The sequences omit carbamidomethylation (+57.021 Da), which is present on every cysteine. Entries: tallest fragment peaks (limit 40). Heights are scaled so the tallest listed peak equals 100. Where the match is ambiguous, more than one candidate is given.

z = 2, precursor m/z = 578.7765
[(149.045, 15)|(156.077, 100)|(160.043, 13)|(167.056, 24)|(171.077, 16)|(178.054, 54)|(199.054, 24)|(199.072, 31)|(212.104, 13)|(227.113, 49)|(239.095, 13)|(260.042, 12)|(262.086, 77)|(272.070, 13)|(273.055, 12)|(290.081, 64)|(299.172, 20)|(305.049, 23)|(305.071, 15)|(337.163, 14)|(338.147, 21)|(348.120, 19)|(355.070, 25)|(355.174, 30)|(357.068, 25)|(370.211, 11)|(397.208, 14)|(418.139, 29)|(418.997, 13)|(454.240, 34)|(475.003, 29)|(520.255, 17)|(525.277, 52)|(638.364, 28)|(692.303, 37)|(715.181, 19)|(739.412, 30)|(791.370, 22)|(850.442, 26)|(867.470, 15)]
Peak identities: 156.077 = y1 | 262.086 = a2 | 290.081 = b2 | 525.277 = y5 | 227.113 = y2 | 454.240 = y4 | 355.174 = y3 | 739.412 = y7 | 418.139 = b3 | 638.364 = y6 | 850.442 = y8-NH3 | 338.147 = y3-NH3 | 299.172 = internal-AVQ | 867.470 = y8 | 337.163 = y3-H2O | 272.070 = b2-H2O | 370.211 = y7²⁺
Top candidate: CEQTLAVQAH [0.99]
Mods: only the fixed ones; Calculated mass: 1155.5343 Da; Mass error: +3.6 ppm; Share of listed intensity explained: 56%; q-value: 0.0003; Source protein: Alpha-2-macroglobulin-P (A2m, Q6GQT1); Organism: Mus musculus

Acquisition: The sample comes from Mus musculus. Recorded for this sample: material: cerebrospinal fluid. Digested with trypsin. Tandem mass spectra were obtained on Q Exactive HF by means of HCD fragmentation.